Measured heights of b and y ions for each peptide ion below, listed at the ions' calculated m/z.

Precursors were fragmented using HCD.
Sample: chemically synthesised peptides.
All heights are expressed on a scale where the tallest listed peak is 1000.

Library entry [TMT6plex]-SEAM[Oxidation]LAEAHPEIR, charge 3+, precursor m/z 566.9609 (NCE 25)
(288.2030, 444) [y_2]
(326.1823, 222) [y_5²⁺]
(361.7008, 222) [y_6²⁺]
(514.2984, 1000) [y_4]
(517.2819, 111) [b_3]
(593.2922, 444) [b_9²⁺]
(651.3573, 333) [y_5]
(664.3173, 444) [b_4]
(706.3399, 444) [b_11²⁺]
(722.3944, 222) [y_6]
(777.4014, 222) [b_5]
(851.4370, 333) [y_7]
(922.4741, 111) [y_8]
(1048.5182, 222) [b_8]

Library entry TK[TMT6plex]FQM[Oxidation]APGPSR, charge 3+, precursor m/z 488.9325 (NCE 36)
(175.1190, 130) [y_1]
(257.1426, 170) [y_5²⁺]
(262.1510, 10) [y_2]
(359.2037, 80) [y_3]
(367.7236, 20) [b_4²⁺]
(416.2252, 180) [y_4]
(441.2413, 20) [b_5²⁺]
(459.3128, 590) [b_2]
(513.2780, 1000) [y_5]
(584.3151, 300) [y_6]
(606.3813, 150) [b_3]
(731.3505, 120) [y_7]
(734.4398, 80) [b_4]
(859.4091, 10) [y_8]
(881.4752, 10) [b_5]

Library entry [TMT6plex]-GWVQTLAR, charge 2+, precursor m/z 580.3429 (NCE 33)
(175.1190, 1000) [y_1]
(246.1561, 90) [y_2]
(287.1917, 230) [b_1]
(359.2401, 60) [y_3]
(460.2878, 80) [y_4]
(473.2710, 320) [b_2]
(572.3394, 560) [b_3]
(588.3464, 140) [y_5]
(687.4148, 210) [y_6]
(700.3979, 390) [b_4]
(801.4457, 450) [b_5]
(873.4941, 120) [y_7]
(914.5297, 270) [b_6]
(985.5668, 240) [b_7]

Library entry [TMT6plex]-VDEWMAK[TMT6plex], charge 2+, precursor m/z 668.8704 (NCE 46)
(329.2386, 260) [b_1]
(376.2757, 380) [y_1]
(444.2656, 1000) [b_2]
(447.3128, 270) [y_2]
(573.3082, 730) [b_3]
(578.3533, 160) [y_3]
(759.3875, 240) [b_4]
(764.4327, 60) [y_4]
(890.4280, 80) [b_5]
(893.4752, 30) [y_5]
(961.4651, 20) [b_6]
(1008.5022, 30) [y_6]

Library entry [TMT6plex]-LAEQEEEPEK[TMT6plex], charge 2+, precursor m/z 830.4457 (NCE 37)
(343.2543, 420) [b_1]
(376.2757, 510) [y_1]
(414.2914, 280) [b_2]
(505.3183, 40) [y_2]
(543.3340, 350) [b_3]
(602.3711, 1000) [y_3]
(671.3926, 210) [b_4]
(731.4137, 170) [y_4]
(800.4351, 240) [b_5]
(860.4563, 150) [y_5]
(929.4777, 330) [b_6]
(989.4989, 110) [y_6]
(1058.5204, 460) [b_7]
(1117.5575, 100) [y_7]
(1155.5731, 20) [b_8]
(1246.6001, 80) [y_8]
(1284.6157, 100) [b_9]
(1317.6372, 180) [y_9]

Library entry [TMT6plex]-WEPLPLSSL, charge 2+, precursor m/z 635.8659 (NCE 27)
(132.1019, 40) [y_1]
(219.1339, 180) [y_2]
(306.1660, 90) [y_3]
(416.2495, 20) [b_1]
(516.3028, 260) [y_5]
(545.2921, 100) [b_2]
(642.3448, 40) [b_3]
(726.4396, 20) [y_7]
(755.4290, 1000) [b_4]
(965.5658, 220) [b_6]
(1052.5978, 100) [b_7]
(1139.6299, 10) [b_8]

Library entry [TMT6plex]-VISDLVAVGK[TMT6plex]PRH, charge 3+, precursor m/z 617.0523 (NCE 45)
(156.0768, 400) [y_1]
(329.2386, 500) [b_1]
(409.2306, 90) [y_3]
(412.2586, 10) [y_5²⁺]
(442.3227, 170) [b_2]
(497.3114, 20) [y_7²⁺]
(529.3547, 100) [b_3]
(546.8456, 10) [y_8²⁺]
(603.3876, 20) [y_9²⁺]
(644.3817, 1000) [b_4]
(757.4657, 300) [b_5]
(766.4885, 10) [y_4]
(769.4895, 20) [b_11²⁺]
(823.5100, 60) [y_5]
(922.5784, 40) [y_6]
(927.5712, 50) [b_7]
(993.6155, 80) [y_7]
(1092.6840, 20) [y_8]
(1205.7679, 20) [y_9]
(1407.8269, 20) [y_11]

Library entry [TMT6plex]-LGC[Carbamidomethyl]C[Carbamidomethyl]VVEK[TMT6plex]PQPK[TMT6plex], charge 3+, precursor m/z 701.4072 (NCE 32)
(343.2543, 220) [b_1]
(349.7236, 20) [y_4²⁺]
(376.2757, 110) [y_1]
(400.2757, 60) [b_2]
(473.3285, 800) [y_2]
(528.3525, 460) [y_5²⁺]
(560.3064, 60) [b_3]
(592.8738, 140) [y_6²⁺]
(601.3871, 20) [y_3]
(642.4080, 150) [y_7²⁺]
(698.4398, 730) [y_4]
(702.8908, 1000) [b_8²⁺]
(720.3370, 80) [b_4]
(751.4172, 40) [b_9²⁺]
(771.9575, 80) [y_9²⁺]
(815.4465, 360) [b_10²⁺]
(819.4055, 130) [b_5]
(851.9728, 60) [y_10²⁺]
(863.9728, 20) [b_11²⁺]
(880.4836, 320) [y_11²⁺]
(918.4739, 150) [b_6]
(1047.5165, 260) [b_7]
(1055.6978, 40) [y_5]
(1184.7404, 40) [y_6]
(1283.8087, 20) [y_7]
(1404.7743, 40) [b_8]

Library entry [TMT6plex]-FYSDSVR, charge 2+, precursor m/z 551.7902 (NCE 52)
(175.1190, 1000) [y_1]
(274.1874, 90) [y_2]
(361.2194, 490) [y_3]
(377.2386, 350) [b_1]
(476.2463, 20) [y_4]
(540.3019, 120) [b_2]
(563.2784, 30) [y_5]
(627.3340, 60) [b_3]
(726.3417, 20) [y_6]
(742.3609, 250) [b_4]
(829.3929, 20) [b_5]

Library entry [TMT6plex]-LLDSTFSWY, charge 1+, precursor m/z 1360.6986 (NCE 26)
(343.2543, 130) [b_1]
(368.1605, 10) [y_2]
(456.3383, 170) [b_2]
(571.3653, 740) [b_3]
(658.3973, 210) [b_4]
(759.4450, 470) [b_5]
(906.5134, 740) [b_6]
(993.5454, 1000) [b_7]
(1018.4517, 30) [y_8]
(1179.6248, 630) [b_8]

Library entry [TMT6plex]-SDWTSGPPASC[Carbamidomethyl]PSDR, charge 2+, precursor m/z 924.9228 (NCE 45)
(175.1190, 610) [y_1]
(290.1459, 50) [y_2]
(317.2022, 180) [b_1]
(432.2292, 1000) [b_2]
(474.2307, 190) [y_4]
(618.3085, 170) [b_3]
(634.2614, 50) [y_5]
(719.3562, 100) [b_4]
(721.2933, 40) [y_6]
(806.3882, 120) [b_5]
(863.4097, 250) [b_6]
(889.3832, 60) [y_8]
(986.4360, 60) [y_9]
(1043.4575, 30) [y_10]
(1130.4895, 50) [y_11]